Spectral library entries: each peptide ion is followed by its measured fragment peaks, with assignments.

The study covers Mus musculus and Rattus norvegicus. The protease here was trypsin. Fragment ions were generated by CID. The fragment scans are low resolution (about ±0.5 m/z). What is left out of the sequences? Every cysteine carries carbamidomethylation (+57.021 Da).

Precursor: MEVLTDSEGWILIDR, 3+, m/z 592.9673
<pre>
290.25;75 = y2
315.20;70 = y5^2
360.28;104 = b3
403.17;566 = y3
408.26;92 = y6^2
460.16;80
473.16;186 = b4
484.09;61
496.12;91
512.21;89
516.30;999 = y4
527.00;62
537.44;66
546.96;75
551.65;81
552.88;70
554.97;78
556.18;69
557.11;64
557.98;189
560.75;216
565.58;244
566.61;326
611.92;64
619.65;77
622.30;91 = b11-H2O^2
629.34;595 = y5
631.31;377 = b11^2
642.13;70
643.63;111
645.94;74
655.48;67
669.56;107
670.31;84
673.56;65
676.39;132
677.39;83
679.40;77
683.57;86
685.42;63
687.18;135
687.90;347 = b12^2
689.44;113 = b6
690.67;74
693.18;91
695.22;61
697.71;378
700.01;76
705.27;94
707.86;77
713.25;63
716.03;119
744.43;108 = b13^2
751.52;165
758.81;85 = y13^2
773.16;72
777.43;75
778.47;162
786.95;81
815.55;173 = y6
837.35;71
872.50;118 = y7
962.45;178 = b9
1148.52;381 = b10
</pre>
Confidence: firm

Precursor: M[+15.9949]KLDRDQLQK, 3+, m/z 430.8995
<pre>
129.09;57
147.14;56 = y1
208.88;68
212.19;51
318.96;107
320.93;145
339.55;51
340.97;83
342.14;67
343.06;406
356.20;56
361.18;73 = a3
369.15;42
374.40;53
375.50;171
376.29;44
378.93;54
379.86;56
380.96;154
382.06;59
385.09;75
388.26;125 = y3
389.02;127
391.40;44
392.39;45
394.10;130 = y6^2
394.85;121
396.07;60
398.14;242
399.37;46
400.47;52
401.63;60
402.52;46
403.29;127
404.05;369
405.25;68
406.32;43
443.39;42
451.86;221 = y7^2
468.46;63
494.94;52
498.15;49
499.49;94
500.34;149
507.37;47
508.42;999 = y8^2
509.37;64
516.36;95 = y4
517.46;112
518.43;47
532.70;50
540.75;80
541.51;51
550.50;49
555.58;58
562.59;89
563.63;93
564.50;60
568.48;61
572.61;214 = y9^2 or b9^2
573.25;47
577.50;113
581.95;108
648.39;53
</pre>
Confidence: firm